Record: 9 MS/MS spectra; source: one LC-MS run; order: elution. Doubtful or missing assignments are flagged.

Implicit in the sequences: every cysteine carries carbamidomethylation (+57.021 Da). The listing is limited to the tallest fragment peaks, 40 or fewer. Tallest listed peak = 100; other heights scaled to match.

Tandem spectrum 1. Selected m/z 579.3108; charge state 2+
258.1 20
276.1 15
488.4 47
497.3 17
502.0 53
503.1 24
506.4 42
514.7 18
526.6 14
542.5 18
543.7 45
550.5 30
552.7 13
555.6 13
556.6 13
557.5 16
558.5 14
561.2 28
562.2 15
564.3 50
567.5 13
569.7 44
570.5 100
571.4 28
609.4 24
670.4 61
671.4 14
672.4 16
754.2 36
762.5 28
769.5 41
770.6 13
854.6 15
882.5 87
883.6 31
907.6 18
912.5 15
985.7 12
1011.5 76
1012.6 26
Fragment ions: 258.1: y2-H2O | 276.1: y2 | 488.4: y4 | 502.0: y9^2+ | 506.4: b9^2+ | 570.5: parent-H2O^2+ | 670.4: b6 | 671.4: b6 iso1 | 769.5: b7 | 770.6: b7 iso1 | 882.5: b8 | 883.6: b8 iso1 | 985.7: y9-NH3 | 1011.5: b9 | 1012.6: b9 iso1
Best hit: (+26)-EGVSRDVIEK [fair]

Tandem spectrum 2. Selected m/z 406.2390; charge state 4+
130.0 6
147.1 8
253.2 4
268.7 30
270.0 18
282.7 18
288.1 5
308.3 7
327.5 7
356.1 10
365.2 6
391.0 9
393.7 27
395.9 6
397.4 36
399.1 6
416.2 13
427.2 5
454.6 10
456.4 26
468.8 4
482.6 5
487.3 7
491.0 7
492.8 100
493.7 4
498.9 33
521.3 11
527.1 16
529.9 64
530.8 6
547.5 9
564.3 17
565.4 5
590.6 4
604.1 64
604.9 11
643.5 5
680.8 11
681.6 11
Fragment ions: 130.0: y1-NH3 | 147.1: y1 | 282.7: b4^2+ | 356.1: b5^2+ | 416.2: y4 | 427.2: b3 | 454.6: b11^3+ | 456.4: y8^2+ | 491.0: b7^2+ | 492.8: b12^3+ | 529.9: y9^2+ | 547.5: b8^2+ | 564.3: b4 | 565.4: b4 iso1 | 604.1: b9^2+ | 643.5: b10-H2O^2+ | 680.8: b11^2+
Best hit: (+26)-IRMHFIRILPGDK [fair]

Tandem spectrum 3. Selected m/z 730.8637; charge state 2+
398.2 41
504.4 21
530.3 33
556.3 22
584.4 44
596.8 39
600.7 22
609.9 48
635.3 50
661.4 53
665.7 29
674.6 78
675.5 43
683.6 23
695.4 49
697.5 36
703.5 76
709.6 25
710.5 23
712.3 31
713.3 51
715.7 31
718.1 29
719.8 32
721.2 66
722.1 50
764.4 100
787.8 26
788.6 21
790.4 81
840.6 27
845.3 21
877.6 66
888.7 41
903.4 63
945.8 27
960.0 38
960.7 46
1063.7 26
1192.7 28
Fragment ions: 398.2: b3 | 504.4: y4 | 556.3: a4 | 584.4: b4 | 596.8: y9^2+ | 635.3: y5 | 661.4: y10^2+ | 697.5: b5 | 764.4: y6 | 877.6: y7 | 1063.7: y8 | 1192.7: y9
Best hit: (+26)-LEEWIEMSNRK [good]
Monoisotopic mass: 1459.7129 Da; Taxon: Bacillus subtilis

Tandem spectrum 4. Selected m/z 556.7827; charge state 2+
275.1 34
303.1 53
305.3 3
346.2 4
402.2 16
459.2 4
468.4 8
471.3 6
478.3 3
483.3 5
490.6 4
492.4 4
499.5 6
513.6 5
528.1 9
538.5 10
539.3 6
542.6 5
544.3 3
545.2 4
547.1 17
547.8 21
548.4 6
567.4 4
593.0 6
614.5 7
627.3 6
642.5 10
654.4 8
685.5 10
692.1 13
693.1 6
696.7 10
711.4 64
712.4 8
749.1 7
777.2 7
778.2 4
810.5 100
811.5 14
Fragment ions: 275.1: a2 | 303.1: b2 | 305.3: y3 | 402.2: b3 | 459.2: b4 | 468.4: y4 | 547.8: parent-H2O^2+ | 567.4: y5 | 627.3: b6-H2O | 654.4: y6 | 711.4: y7 | 712.4: y7 iso1 | 810.5: y8 | 811.5: y8 iso1
Best hit: (+26)-FEVGSVYTGK [fair]

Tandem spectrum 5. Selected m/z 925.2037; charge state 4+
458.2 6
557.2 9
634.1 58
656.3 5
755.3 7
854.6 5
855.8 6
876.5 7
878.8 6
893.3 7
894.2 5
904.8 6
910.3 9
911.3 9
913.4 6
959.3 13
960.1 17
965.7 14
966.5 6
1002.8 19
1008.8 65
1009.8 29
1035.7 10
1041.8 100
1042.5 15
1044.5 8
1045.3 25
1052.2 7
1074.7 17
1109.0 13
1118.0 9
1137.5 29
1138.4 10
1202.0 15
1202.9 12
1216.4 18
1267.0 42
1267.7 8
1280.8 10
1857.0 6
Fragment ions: 458.2: b4-H2O | 557.2: b5-H2O | 634.1: y12^2+ | 656.3: b6-H2O | 854.6: b15^2+ | 855.8: y23^3+ | 876.5: a8 | 965.7: y26^3+ | 1002.8: y27-H2O^3+ or y27-NH3^3+ | 1008.8: y27^3+ | 1035.7: y28-H2O^3+ | 1041.8: y28^3+ | 1045.3: b28^3+ | 1052.2: y19^2+ | 1074.7: y29^3+ | 1109.0: y20^2+ | 1118.0: y30^3+ | 1216.4: b21^2+ | 1267.0: y12
Best hit: EGCEVVETDLGEYILQIDDHDPPSHIVAPALHK at M+1 [good]
Chemical formula: C162H250N42O55S; Monoisotopic mass: 3695.7777 Da; Taxon: Bacillus subtilis

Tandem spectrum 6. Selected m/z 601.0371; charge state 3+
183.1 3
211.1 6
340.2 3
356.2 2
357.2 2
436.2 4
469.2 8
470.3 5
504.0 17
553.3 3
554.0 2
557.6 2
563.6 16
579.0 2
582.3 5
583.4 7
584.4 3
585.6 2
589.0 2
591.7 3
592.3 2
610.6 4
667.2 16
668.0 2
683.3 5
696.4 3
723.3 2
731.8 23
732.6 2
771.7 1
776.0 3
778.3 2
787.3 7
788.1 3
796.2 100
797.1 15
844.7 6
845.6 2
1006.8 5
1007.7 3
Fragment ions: 183.1: a2 | 211.1: b2 | 357.2: y3 | 469.2: b4 | 504.0: y9^2+ | 553.3: y10^2+ | 582.3: b5 | 610.6: y11^2+ | 667.2: y12^2+ | 683.3: y6 | 696.4: b6 | 731.8: y13^2+ | 796.2: y14^2+ | 1006.8: y9 | 1007.7: y9 iso1
Best hit: (+26)-LAEELNVPLLGRIPLK [good]
Monoisotopic mass: 1800.0873 Da; Taxon: Bacillus subtilis

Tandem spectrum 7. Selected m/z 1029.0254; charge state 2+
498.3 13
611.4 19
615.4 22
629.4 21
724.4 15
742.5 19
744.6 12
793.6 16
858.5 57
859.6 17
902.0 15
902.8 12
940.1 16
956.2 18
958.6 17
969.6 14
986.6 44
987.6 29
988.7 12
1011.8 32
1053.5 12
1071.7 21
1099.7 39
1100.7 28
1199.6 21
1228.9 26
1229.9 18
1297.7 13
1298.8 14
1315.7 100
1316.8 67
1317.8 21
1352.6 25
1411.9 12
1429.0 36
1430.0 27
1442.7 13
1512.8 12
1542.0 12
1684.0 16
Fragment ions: 498.3: b5-H2O | 611.4: b6-H2O | 615.4: y5 | 629.4: b6 | 724.4: b7-H2O | 742.5: b7 | 744.6: y6 | 858.5: y7 | 859.6: y7 iso1 | 958.6: b9 | 969.6: y8-NH3 | 986.6: y8 | 987.6: y8 iso1 | 1071.7: b10 | 1099.7: y9 | 1100.7: y9 iso1 | 1199.6: b11 | 1228.9: y10 | 1229.9: y10 iso1 | 1297.7: y11-H2O | 1298.8: y11-NH3 | 1315.7: y11 | 1316.8: y11 iso1 | 1411.9: y12-NH3 | 1429.0: y12 | 1430.0: y12 iso1 | 1442.7: b13 | 1542.0: y13 | 1684.0: b15
Best hit: EGAEQ(deam)IISEIQNQ(deam)LQNLK [fair] / EGAEQ(deam)IISEIQN(deam)QLQNLK [speculative]
Taxon: Bacillus subtilis

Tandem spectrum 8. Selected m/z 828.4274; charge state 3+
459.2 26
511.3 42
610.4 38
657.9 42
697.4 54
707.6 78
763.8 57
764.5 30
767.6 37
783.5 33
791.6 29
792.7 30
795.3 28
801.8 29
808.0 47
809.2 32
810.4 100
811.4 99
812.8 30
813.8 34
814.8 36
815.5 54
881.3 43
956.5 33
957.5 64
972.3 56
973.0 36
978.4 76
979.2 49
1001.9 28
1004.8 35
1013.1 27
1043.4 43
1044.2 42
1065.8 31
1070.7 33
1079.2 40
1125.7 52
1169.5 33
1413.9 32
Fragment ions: 459.2: b4 | 511.3: y4 | 610.4: y5 | 657.9: b13^2+ | 697.4: y6 | 707.6: b14^2+ | 763.8: b15^2+ | 957.5: y8 | 1013.1: y19^2+ | 1044.2: b20^2+ | 1070.7: y9 | 1125.7: b21^2+ | 1169.5: y10 or b22^2+ | 1413.9: b14
Best hit: (+26)-IFATPETLTGSLGVIMESVNYSK [speculative]

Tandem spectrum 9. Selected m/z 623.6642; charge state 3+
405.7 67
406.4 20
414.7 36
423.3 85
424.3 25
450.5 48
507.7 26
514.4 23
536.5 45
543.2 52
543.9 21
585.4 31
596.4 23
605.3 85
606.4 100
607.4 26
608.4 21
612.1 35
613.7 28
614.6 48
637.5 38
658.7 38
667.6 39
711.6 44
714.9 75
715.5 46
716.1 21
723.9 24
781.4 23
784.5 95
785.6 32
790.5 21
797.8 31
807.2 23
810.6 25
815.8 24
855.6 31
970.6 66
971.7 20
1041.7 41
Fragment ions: 414.7: b9^2+ | 423.3: y3 | 424.3: y3 iso1 | 450.5: b10^2+ | 507.7: b11^2+ | 514.4: b5 | 536.5: y4 | 543.2: b12^2+ | 585.4: b6 | 614.6: y11^2+ | 637.5: y5 | 658.7: b14-H2O^2+ | 667.6: b14^2+ | 723.9: b15^2+ | 784.5: y6 | 785.6: y6 iso1 | 797.8: b16^2+ | 807.2: y16-H2O^2+ | 810.6: b9-H2O | 855.6: y7 | 970.6: y8 | 971.7: y8 iso1 | 1041.7: y9
Best hit: (+26)-VLAGFAGSVADAFTLFEK [fair]

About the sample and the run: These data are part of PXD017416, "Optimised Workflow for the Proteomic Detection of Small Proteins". Taxonomy: Bacillus subtilis subsp. subtilis str. 168. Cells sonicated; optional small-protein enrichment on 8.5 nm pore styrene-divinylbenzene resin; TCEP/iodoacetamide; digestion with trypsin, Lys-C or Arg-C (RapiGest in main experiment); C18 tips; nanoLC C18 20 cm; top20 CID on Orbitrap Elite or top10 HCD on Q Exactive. Sample details: strain: 168 trp+; material: cells (intracellular proteins); extract: Lys-C digest; method: LTQ Orbitrap Elite, CID. Proteins were digested with trypsin. Acquired with CID fragmentation. Fragments were measured at unit resolution, so match them within 0.5 m/z.